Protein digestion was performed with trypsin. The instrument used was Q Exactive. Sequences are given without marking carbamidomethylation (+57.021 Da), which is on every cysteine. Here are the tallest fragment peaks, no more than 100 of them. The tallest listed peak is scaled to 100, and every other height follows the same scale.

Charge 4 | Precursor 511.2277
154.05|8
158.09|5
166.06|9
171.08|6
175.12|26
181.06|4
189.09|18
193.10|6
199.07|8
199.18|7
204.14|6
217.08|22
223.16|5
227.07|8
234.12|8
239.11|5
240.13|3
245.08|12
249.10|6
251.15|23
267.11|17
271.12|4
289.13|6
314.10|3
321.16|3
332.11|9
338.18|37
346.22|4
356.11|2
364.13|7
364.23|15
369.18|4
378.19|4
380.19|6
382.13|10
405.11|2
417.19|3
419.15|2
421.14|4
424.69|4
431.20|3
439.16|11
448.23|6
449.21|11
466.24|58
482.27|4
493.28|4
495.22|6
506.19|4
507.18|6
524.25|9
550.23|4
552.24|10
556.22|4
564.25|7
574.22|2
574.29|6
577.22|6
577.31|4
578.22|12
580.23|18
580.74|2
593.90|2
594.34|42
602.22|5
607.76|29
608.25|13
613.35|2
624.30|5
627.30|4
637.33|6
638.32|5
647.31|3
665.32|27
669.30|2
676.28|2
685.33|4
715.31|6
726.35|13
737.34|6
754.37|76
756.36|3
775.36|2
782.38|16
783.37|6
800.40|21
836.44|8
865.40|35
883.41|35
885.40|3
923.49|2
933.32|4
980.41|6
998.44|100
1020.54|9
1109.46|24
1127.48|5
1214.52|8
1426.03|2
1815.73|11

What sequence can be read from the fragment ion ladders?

A neutral mass of 2040.882 Da follows from the precursor at m/z 511.2277 with charge 4+.

Beginning at water plus a proton (19.018), read the y ions from the C-terminus:
y1 175.12: +156.10 = R
y2 338.18: +163.06 = Y
y3 466.24: +128.06 = Q
y4 594.34: +128.10 = K
y5 754.37: +160.03 = C(+57.02)
y6 883.41: +129.04 = E
y7 998.44: +115.03 = D
y8 1127.48: +129.04 = E
y9 1214.52: +87.04 = S
y(n) 1815.73: +601.21 = unidentified residues
What is left from the last y ion to MH+: 226.16 = perhaps L/I + L/I

b series from the N-terminal end, starting value H+ (1.007):
b(n) 364.23: +363.22 = unidentified residues
b(n) 493.28: +129.05 = E
b(n) 665.32: +172.04 = a gap that may be D + G (this step gives no order)

Between the cleavages of b 364.23 and y 1815.73, by the precursor mass: 137.06 = H
Between the cleavages of b 665.32 and y 1214.52, by the precursor mass: 163.06 = Y

So far the sequence reads [gap 226.16]HE[gap 172.04]YSEDECKQYR, with masses in place of the unread parts.

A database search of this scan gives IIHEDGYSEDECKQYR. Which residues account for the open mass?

226.16: II, 226.168 by calculation
172.04: DG, 172.048 by calculation
Total: 2040.885 Da calculated, 2040.882 Da from the precursor.

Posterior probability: 99%
Fragment assignments: y1-NH3 = 158.09; y1 = 175.12; int(SE-CO) = 189.09; int(SE-H2O) = 199.07; a2 = 199.18; int(SE) = 217.08; int(IH-CO) = 223.16; int(ED-H2O) = 227.07; int(HE-CO) = 239.11; int(ED) = 245.08; int(HE-H2O) = 249.10; int(IH) = 251.15; int(HE) = 267.11; int(CK) = 289.13; int(SED-H2O) = 314.10; y2-NH3 = 321.16; int(SED) = 332.11; y2 = 338.18; b3-H2O = 346.22; int(HED-H2O) = 364.13; b3 = 364.23; y5-NH3^2+ = 369.18; int(IHE) = 380.19; int(HED) = 382.13; int(DEC) = 405.11; int(CKQ) = 417.19; int(HEDG) = 439.16; y3-H2O = 448.23; y3-NH3 = 449.21; y3 = 466.24; b4 = 493.28; int(IHED) = 495.22; y8^2+ = 564.25; y4-NH3 = 577.31; y4 = 594.34; y9^2+ = 607.76; a6 = 637.33; b6-H2O = 647.31; b6 = 665.32; y5-NH3 = 737.34; y5 = 754.37; y6-H2O = 865.40; y6 = 883.41; y7 = 998.44; y8-H2O = 1109.46; y8 = 1127.48; y9 = 1214.52; y14 = 1815.73